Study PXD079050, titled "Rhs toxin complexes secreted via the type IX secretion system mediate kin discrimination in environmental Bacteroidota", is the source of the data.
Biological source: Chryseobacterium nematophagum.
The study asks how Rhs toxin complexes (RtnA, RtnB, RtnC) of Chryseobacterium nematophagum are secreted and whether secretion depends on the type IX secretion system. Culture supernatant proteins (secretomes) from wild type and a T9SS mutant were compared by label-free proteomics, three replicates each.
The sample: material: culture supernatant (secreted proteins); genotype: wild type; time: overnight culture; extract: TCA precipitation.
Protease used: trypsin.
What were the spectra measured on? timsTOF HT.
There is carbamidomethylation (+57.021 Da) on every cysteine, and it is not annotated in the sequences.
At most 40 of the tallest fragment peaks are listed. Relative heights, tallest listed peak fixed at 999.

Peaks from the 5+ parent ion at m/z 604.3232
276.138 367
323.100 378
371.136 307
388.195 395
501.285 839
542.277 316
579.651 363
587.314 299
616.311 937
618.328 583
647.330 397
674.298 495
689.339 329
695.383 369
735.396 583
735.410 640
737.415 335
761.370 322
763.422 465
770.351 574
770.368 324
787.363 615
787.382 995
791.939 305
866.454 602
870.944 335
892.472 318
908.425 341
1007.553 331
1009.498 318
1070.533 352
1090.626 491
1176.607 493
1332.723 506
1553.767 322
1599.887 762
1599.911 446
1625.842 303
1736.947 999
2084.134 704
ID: CKVIDNGFAIYHGPINQNLKFENVVK
Probability correct: 0.90
Monoisotopic mass: 3016.5593 Da | Precursor mass error: +6.7 ppm | Share of listed intensity explained: 49% | Protein match: 1-phosphatidylinositol phosphodiesterase (D1632_04085, A0A3M7LGE2) | Taxon: Chryseobacterium nematophagum | Stretches of unproven order: C1-V3, A9-Y11, G13-I15, N16-Q17, N18-K20, F21-K26
Assigned peaks: 388.195 -> b3; 501.285 -> b4; 579.651 -> y15^3; 616.311 -> b5; 695.383 -> y18^3; 735.410 -> y6; 763.422 -> y20^3; 770.351 -> b7-17; 787.382 -> b7; 791.939 -> y14-17^2; 1090.626 -> y9; 1332.723 -> y11; 1599.887 -> y14; 1736.947 -> y15; 2084.134 -> y18